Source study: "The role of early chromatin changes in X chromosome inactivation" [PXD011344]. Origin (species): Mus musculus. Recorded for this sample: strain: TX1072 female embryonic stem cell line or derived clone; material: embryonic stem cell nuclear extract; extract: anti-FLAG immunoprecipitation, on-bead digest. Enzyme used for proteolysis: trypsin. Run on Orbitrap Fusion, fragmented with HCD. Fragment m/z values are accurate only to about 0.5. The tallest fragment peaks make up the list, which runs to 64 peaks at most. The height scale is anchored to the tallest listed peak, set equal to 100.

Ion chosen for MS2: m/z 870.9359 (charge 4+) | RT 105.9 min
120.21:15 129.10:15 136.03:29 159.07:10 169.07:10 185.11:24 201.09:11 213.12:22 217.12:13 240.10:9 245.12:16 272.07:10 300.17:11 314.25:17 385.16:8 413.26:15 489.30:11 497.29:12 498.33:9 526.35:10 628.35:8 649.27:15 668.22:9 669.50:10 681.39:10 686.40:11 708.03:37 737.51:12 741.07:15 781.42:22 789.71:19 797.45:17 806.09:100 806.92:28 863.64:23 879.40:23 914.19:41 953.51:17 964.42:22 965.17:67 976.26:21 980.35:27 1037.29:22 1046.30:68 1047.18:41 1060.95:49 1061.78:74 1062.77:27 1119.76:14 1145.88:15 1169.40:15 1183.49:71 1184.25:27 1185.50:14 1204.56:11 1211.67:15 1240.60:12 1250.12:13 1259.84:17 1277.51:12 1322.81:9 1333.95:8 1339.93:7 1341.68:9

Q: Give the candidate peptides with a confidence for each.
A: LVAEISSVFLDCLYTTDPVTQGNQMNGSPKPR
Reliability: secure, 99%
Could also be: nothing close

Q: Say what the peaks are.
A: y2 272.07, y4 497.29, y13 2+ 708.03, y15 2+ 806.09, y16 2+ 863.64, y17 2+ 914.19, y18 2+ 964.42, y19 2+ 1046.30, y22 2+ 1211.67, y24 2+ 1341.68, b2 213.12, b4 413.26, b5 526.35, b12 1277.51, b8-H2O 781.42, a2 185.11, F immonium 120.21, Y immonium 136.03